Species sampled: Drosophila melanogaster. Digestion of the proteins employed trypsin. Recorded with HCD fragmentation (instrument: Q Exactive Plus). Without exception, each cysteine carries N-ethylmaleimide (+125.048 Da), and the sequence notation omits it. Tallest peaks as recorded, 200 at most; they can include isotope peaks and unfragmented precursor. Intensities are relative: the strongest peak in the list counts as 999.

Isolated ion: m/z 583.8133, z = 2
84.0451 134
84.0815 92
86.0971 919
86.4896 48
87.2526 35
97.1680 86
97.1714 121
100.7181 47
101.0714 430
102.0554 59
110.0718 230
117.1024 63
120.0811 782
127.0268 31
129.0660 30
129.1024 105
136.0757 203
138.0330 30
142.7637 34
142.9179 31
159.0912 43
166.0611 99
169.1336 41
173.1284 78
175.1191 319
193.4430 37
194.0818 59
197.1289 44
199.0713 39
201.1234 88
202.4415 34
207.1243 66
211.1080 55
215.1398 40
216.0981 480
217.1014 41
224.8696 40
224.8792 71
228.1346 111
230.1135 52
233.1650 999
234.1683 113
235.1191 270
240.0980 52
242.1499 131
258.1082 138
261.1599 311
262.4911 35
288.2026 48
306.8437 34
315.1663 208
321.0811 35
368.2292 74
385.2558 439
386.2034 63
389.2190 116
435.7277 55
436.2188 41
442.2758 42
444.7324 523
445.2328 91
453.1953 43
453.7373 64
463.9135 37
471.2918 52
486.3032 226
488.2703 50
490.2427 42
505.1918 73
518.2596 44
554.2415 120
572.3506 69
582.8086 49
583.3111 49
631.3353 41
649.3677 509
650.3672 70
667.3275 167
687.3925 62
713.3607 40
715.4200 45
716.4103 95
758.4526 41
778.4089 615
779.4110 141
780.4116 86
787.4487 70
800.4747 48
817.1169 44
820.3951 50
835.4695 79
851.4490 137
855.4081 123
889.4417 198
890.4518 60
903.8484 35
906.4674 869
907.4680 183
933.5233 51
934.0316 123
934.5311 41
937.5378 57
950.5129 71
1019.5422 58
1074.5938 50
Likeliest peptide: FLQEYTPIR
Assignment confidence: 0.99
Formula: C55H83N13O15
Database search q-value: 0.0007
Protein match: Symplekin (Sym, Q8MSU4)
Organism: Drosophila melanogaster
Measured neutral mass: 1165.612 Da
Residues whose order the peaks leave open: none
Peak identities: 175.1191 y1 | 288.2026 y2 | 385.2558 y3 | 486.3032 y4 | 649.3677 y5 | 778.4089 y6 | 906.4674 y7 | 453.7373 y7^2 | 1019.5422 y8 | 261.1599 b2 | 389.2190 b3 | 518.2596 b4 | 368.2292 y3-NH3 | 889.4417 y7-NH3 | 444.7324 y7-H2O^2 | 233.1650 a2 | 230.1135 int(QE-CO) | 240.0980 int(QE-H2O) | 242.1499 int(LQ) | 258.1082 int(QE) | 84.0451 imm. E-H2O | 86.0971 imm. L/I | 101.0714 imm. Q | 102.0554 imm. E | 120.0811 imm. F | 136.0757 imm. Y | 234.1683 a2 iso1 | 445.2328 y7-H2O^2 iso1 | 650.3672 y5 iso1 | 779.4110 y6 iso1 | 780.4116 y6 iso2 | 890.4518 y7-NH3 iso1 | 907.4680 y7 iso1